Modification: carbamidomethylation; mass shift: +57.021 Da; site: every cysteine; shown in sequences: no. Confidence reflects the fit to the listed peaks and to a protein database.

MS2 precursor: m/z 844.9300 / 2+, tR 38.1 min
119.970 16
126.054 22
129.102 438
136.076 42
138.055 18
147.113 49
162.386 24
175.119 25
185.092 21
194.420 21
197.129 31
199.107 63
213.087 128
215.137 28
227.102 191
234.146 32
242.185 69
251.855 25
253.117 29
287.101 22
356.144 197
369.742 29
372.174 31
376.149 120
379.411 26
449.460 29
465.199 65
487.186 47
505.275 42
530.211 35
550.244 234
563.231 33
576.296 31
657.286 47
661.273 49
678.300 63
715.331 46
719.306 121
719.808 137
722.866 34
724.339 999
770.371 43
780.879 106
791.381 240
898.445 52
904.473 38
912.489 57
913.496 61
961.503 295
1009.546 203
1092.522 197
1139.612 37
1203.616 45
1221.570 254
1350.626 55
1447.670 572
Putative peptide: KLPEEMGLLQGSSGDK
Conf.: secure
Elemental formula: C71H121N19O26S; Calculated monoisotopic mass: 1687.8451 Da; Source protein: Cell surface glycoprotein MUC18 (MCAM, P43121); Residues: 616-631; Species: Homo sapiens; Stretches of unproven order: G11-D15
Fragment annotation: y14++ (724.34); y14+ (1447.67); y1-H2O+ (129.10); y10+ (961.50); y12+ (1221.57); y8+ (791.38); y6+ (550.24); y11+ (1092.52); internal PEE (356.14); internal PE (227.10); y15++ (780.88); b2+ (242.19); y7+ (678.30); internal PE-CO (199.11); y13+ (1350.63); y1+ (147.11); y7-NH3+ (661.27); internal PEEMGL (657.29); internal PEEM (487.19); y14-H2O++ (715.33); y9+ (904.47); b10+ (1139.61)

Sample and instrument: Derived from Homo sapiens. Fragmentation was done with HCD.